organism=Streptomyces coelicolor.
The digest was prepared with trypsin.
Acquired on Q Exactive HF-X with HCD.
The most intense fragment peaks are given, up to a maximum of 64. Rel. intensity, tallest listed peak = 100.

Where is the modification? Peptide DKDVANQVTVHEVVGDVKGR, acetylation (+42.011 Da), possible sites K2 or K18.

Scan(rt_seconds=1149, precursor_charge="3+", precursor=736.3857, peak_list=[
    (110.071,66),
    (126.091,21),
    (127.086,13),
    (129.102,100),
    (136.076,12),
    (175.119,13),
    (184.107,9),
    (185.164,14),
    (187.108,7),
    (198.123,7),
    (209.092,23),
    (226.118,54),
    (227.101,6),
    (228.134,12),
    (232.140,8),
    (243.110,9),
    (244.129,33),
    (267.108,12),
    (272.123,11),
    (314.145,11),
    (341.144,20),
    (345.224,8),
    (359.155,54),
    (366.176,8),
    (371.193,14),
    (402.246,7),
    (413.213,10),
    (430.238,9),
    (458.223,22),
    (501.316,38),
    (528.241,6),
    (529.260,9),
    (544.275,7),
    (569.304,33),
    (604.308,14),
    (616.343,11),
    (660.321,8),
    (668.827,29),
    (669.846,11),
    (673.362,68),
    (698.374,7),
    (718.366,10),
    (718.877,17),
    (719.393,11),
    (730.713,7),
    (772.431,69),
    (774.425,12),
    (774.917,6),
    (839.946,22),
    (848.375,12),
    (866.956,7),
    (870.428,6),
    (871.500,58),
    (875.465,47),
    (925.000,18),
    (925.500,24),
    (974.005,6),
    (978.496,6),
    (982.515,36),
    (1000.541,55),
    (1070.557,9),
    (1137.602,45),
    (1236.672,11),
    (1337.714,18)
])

Judged by y(6) at 673.362, y(7) at 772.431 and y(8) at 871.500, the fit is to K18 and not to K2. The residue carrying it is K18: DKDVANQVTVHEVVGDVK(ac)GR.

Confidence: very high, 99%
Fragment annotation: Imm-H 110.071, Imm-K(ac)-NH3 126.091, y(1) 175.119, b(2)-H2O 226.118, b(2)-NH3 227.101, internal-QV 228.134, y(2) 232.140, internal-NQ 243.110, b(2) 244.129, internal-HE 267.108, internal-VGD 272.123, internal-ANQ 314.145, b(3)-H2O 341.144, b(3) 359.155, internal-VHE 366.176, internal-VVGD 371.193, y(3) 402.246, internal-VANQ 413.213, b(4) 458.223, y(4) 501.316, b(5) 529.260, y(10)²⁺ 569.304, b(11)²⁺ 604.308, y(5) 616.343, b(12)-NH3²⁺ 660.321, b(12)²⁺ 668.827, y(6) 673.362, b(13)²⁺ 718.366, p-NH3³⁺ 730.713, y(7) 772.431, y(15)²⁺ 839.946, y(16)-NH3²⁺ 866.956, b(8) 870.428, y(8) 871.500, y(16)²⁺ 875.465, y(17)²⁺ 925.000, y(17)²⁺+i 925.500, y(18)-NH3²⁺ 974.005, y(18)²⁺ 982.515, y(9) 1000.541, b(10) 1070.557, y(10) 1137.602, y(11) 1236.672, y(12) 1337.714